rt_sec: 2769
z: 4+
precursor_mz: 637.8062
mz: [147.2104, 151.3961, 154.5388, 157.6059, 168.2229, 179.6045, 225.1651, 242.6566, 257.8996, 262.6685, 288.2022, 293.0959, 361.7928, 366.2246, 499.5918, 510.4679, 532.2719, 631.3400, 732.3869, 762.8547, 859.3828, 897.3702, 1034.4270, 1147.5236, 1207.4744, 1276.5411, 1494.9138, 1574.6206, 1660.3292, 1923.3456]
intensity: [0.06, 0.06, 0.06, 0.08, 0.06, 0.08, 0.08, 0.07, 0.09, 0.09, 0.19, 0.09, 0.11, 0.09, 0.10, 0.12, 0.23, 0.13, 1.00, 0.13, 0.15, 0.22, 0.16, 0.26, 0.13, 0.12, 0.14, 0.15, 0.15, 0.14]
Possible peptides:
1) SYDRPYDHLENGVNGVTVEDIR (highly likely, 90%)
Mass error: -1.3 ppm; Cleavages seen: 8 of 21; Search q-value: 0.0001; Neutral mass: 2547.196 Da
Ions assigned: y2 at 288.2022, y4 at 532.2719, y5 at 631.3400, y6 at 732.3869, b7 at 897.3702, b8 at 1034.4270, b9 at 1147.5236, b15^2 at 859.3828

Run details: Sampled organism(s): Staphylococcus aureus. Sample conditions: extract: insoluble protein fraction, trypsin digest. The protease used was trypsin. Mass spectrometer used: Q Exactive.